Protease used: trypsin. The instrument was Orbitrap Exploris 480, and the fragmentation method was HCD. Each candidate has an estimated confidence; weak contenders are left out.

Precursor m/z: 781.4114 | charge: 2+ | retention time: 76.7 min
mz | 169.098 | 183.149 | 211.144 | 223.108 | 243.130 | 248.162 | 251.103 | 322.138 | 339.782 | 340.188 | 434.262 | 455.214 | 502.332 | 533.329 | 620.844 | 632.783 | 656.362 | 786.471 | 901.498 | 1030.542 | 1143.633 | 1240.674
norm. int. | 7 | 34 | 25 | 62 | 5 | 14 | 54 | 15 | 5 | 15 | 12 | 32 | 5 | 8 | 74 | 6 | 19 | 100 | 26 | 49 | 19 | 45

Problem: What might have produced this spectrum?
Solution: SYAPLEDPGVVSVTK
Probability correct: 99%
Not ruled out: none

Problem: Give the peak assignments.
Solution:
786.471 → y8
620.844 → y12^2+
223.108 → a2
251.103 → b2
1030.542 → y10
1240.674 → y12
183.149 → int(PL-28)
455.214 → int(PLED)
901.498 → y9
211.144 → int(PL)
656.362 → y13^2+
1143.633 → y11
340.188 → int(PLE)
322.138 → b3
248.162 → y2
434.262 → y4
533.329 → y5
169.098 → int(AP)